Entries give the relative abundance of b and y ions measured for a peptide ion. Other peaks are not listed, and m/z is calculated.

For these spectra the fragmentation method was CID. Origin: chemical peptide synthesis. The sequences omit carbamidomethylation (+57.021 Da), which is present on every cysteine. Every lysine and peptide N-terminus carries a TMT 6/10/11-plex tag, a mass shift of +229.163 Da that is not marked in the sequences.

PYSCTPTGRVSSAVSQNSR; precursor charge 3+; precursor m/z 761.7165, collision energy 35
262.151	7	y_2+
296.146	7	y_5++
376.194	43	y_3+
381.199	7	y_7++
490.286	36	b_2+
504.252	21	y_4+
517.765	14	y_10++
577.318	29	b_3+
591.284	43	y_5+
595.815	29	y_11++
624.326	14	y_12++
625.313	86	b_9++
674.850	21	y_13++
690.353	57	y_6+
718.364	100	b_11++
723.376	64	y_14++
737.349	57	b_4+
773.900	14	y_15++
797.398	100	b_13++
838.397	86	b_5+
846.932	79	b_14++
848.422	50	y_8+
853.916	29	y_16++
890.448	50	b_15++
897.432	57	y_17++
935.449	57	b_6+
954.478	57	b_16++
978.963	43	y_18++
1011.499	71	b_17++
1034.522	57	y_10+
1036.497	36	b_7+
1055.015	64	b_18++
1093.519	14	b_8+
1348.688	7	b_10+

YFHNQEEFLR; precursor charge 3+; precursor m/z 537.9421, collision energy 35
175.119	32	y_1+
288.203	6	y_2+
339.184	43	b_3++
393.234	28	b_1+
396.206	70	b_4++
411.211	6	y_6++
435.271	25	y_3+
460.235	34	b_5++
468.233	13	y_7++
524.756	100	b_6++
540.302	11	b_2+
564.314	34	y_4+
589.277	25	b_7++
610.296	9	y_9++
662.812	34	b_8++
677.361	60	b_3+
693.357	51	y_5+
719.354	11	b_9++
791.404	8	b_4+
821.415	30	y_6+
919.462	58	b_5+
935.458	13	y_7+

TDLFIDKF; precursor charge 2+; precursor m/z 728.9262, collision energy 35
331.218	7	b_1+
376.231	2	y_4++
446.245	57	b_2+
449.765	3	y_5++
506.307	1	y_6++
523.344	100	y_2+
559.329	18	b_3+
563.821	2	y_7++
638.371	15	y_3+
646.387	48	b_7++
706.397	27	b_4+
751.455	13	y_4+
819.481	11	b_5+
898.524	18	y_5+
934.508	78	b_6+
1011.608	37	y_6+
1126.635	8	y_7+

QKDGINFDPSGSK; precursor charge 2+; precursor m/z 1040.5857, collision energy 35
376.276	2	y_1+
463.308	1	y_2+
520.329	3	y_3+
607.361	2	y_4+
688.882	6	b_8++
704.414	100	y_5+
715.487	3	b_2+
819.441	3	y_6+
830.514	37	b_3+
861.975	2	y_12++
887.535	2	b_4+
966.509	2	y_7+
1000.619	5	b_5+
1080.552	3	y_8+
1114.662	4	b_6+
1250.658	21	y_10+
1261.730	4	b_7+
1365.685	2	y_11+
1376.757	91	b_8+
1722.943	2	y_12+

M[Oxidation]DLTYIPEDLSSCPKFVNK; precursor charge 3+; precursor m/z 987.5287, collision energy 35
376.276	10	y_1+
377.206	5	b_1+
490.319	19	y_2+
492.233	21	b_2+
547.360	2	y_5++
589.387	12	y_3+
595.887	62	y_6++
605.317	11	b_3+
675.902	30	y_7++
706.364	12	b_4+
719.418	21	y_8++
736.456	20	y_4+
762.934	14	y_9++
819.476	100	y_10++
869.428	47	b_5+
876.990	19	y_11++
941.511	6	y_12++
990.037	49	y_13++
1046.579	36	y_14++
1093.713	2	y_5+
1113.065	9	b_15++
1128.111	33	y_15++
1178.635	33	y_16++
1186.600	7	b_16++
1190.766	42	y_6+
1208.607	5	b_8+
1235.177	79	y_17++
1236.134	73	b_17++
1293.155	26	b_18++
1323.634	27	b_9+
1350.797	11	y_7+
1436.718	4	b_10+
1437.829	10	y_8+
1523.750	2	b_11+
1524.861	10	y_9+
1610.782	1	b_12+
1637.945	2	y_10+
1752.972	2	y_11+
1770.813	4	b_13+
1979.067	9	y_13+

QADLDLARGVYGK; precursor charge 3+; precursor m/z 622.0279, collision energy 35
358.229	3	b_1+
376.276	11	y_1+
429.266	2	b_2+
433.297	6	y_2+
454.779	2	y_6++
490.298	2	y_7++
544.293	36	b_3+
546.840	100	y_8++
556.817	14	b_8++
585.327	5	b_9++
596.361	11	y_3+
604.353	27	y_9++
657.377	2	b_4+
660.896	47	y_10++
695.429	5	y_4+
716.393	1	b_11++
718.409	4	y_11++
744.904	7	b_12++
752.450	13	y_5+
753.927	19	y_12++
772.404	38	b_5+
885.488	3	b_6+
956.525	3	b_7+
979.589	1	y_7+

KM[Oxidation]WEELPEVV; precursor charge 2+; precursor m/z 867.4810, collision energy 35
443.250	13	y_4+
556.334	2	y_5+
587.428	2	b_1+
589.818	27	b_5++
646.360	43	b_6++
694.886	6	b_7++
734.464	1	b_2+
759.407	52	b_8++
808.942	100	b_9++
920.543	1	b_3+
1049.585	3	b_4+
1178.628	7	b_5+
1291.712	34	b_6+

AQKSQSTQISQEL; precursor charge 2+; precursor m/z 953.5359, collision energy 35
301.207	1	b_1+
429.266	2	b_2+
476.235	2	y_4+
544.827	4	b_6++
589.319	1	y_5+
595.351	7	b_7++
659.380	54	b_8++
715.922	73	b_9++
717.378	8	y_6+
759.438	29	b_10++
786.524	7	b_3+
823.467	49	b_11++
873.556	12	b_4+
887.989	100	b_12++
905.457	1	y_8+
1001.614	9	b_5+
1088.646	5	b_6+
1189.694	7	b_7+
1317.753	10	b_8+
1430.837	10	b_9+
1477.806	2	y_11+
1517.869	4	b_10+
1605.865	1	y_12+

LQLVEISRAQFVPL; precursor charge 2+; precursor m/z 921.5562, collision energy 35
343.254	2	b_1+
471.313	4	b_2+
584.397	6	b_3+
683.465	5	b_4+
684.414	16	b_10++
757.948	48	b_11++
807.482	100	b_12++
812.508	7	b_5+
830.488	1	y_7+
856.009	4	b_13++
925.592	2	b_6+
1012.624	1	b_7+
1030.604	4	y_9+
1159.647	5	y_10+
1168.725	1	b_8+
1258.715	4	y_11+
1367.821	1	b_10+
1371.799	3	y_12+
1499.858	3	y_13+
1514.889	2	b_11+
1613.958	9	b_12+

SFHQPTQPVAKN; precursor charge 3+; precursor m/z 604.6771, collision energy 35
301.168	3	b_3++
317.202	3	b_1+
330.716	1	y_4++
365.198	31	b_4++
379.242	21	y_5++
413.724	3	b_5++
443.271	4	y_6++
464.271	22	b_2+
490.319	15	y_2+
493.795	2	y_7++
528.277	64	b_7++
542.322	28	y_8++
561.356	34	y_3+
576.804	6	b_8++
626.338	13	b_9++
660.424	6	y_4+
661.856	8	b_10++
729.388	70	b_4+
757.477	100	y_5+
885.536	6	y_6+
927.489	5	b_6+
986.583	2	y_7+
1055.547	11	b_7+
1083.636	5	y_8+

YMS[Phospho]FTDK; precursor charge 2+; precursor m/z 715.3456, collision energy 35
376.276	100	y_1+
393.234	17	b_1+
491.303	12	y_2+
519.232	3	y_6++
524.274	21	b_2+
592.350	18	y_3+
691.272	5	b_3+
739.419	54	y_4+
838.341	2	b_4+
906.417	7	y_5+
939.388	16	b_5+
1037.458	6	y_6+
1054.415	35	b_6+

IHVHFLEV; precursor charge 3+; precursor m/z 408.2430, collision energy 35
118.086	2	y_1+
247.129	1	y_2+
358.724	4	b_4++
360.213	8	y_3+
372.208	1	y_6++
432.258	8	b_5++
488.800	17	b_6++
507.281	8	y_4+
553.321	100	b_7++